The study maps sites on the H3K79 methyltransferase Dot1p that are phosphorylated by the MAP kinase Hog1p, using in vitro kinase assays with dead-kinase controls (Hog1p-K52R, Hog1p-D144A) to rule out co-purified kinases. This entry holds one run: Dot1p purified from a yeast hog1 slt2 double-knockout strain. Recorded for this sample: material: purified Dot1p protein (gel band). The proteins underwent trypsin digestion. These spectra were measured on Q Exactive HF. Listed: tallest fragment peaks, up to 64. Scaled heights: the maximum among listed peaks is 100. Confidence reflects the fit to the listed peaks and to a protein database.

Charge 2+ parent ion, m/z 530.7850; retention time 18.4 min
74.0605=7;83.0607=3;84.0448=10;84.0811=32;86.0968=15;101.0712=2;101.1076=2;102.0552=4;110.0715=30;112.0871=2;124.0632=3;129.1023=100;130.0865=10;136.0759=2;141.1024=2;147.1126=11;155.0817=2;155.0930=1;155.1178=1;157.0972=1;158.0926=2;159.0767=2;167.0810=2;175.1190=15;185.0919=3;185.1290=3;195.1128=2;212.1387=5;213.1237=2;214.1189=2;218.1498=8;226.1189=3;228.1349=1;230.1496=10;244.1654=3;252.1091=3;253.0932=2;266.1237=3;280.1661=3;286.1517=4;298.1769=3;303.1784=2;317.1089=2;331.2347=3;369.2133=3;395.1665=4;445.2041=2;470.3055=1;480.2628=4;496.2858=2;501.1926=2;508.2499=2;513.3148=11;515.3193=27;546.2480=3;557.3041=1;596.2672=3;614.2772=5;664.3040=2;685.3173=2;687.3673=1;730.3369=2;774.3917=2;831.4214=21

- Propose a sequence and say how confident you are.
  TKGSGDPSIAK [0.99]

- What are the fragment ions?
  74.0605 -> a1; 84.0811 -> imm K-NH3; 86.0968 -> imm L/I; 101.1076 -> imm K; 129.1023 -> y1-H2O; 130.0865 -> y1-NH3; 147.1126 -> y1; 212.1387 -> b2-H2O; 213.1237 -> b2-NH3; 218.1498 -> y2; 230.1496 -> b2; 280.1661 -> PSI-H2O internal; 298.1769 -> PSI internal; 317.1089 -> GSGD internal; 331.2347 -> y3; 369.2133 -> PSIA internal; 480.2628 -> y10 2+; 515.3193 -> y5; 546.2480 -> b6; 687.3673 -> y7; 730.3369 -> b8; 774.3917 -> y8; 831.4214 -> y9

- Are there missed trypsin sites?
  The chain stayed uncut after K2, which makes 1.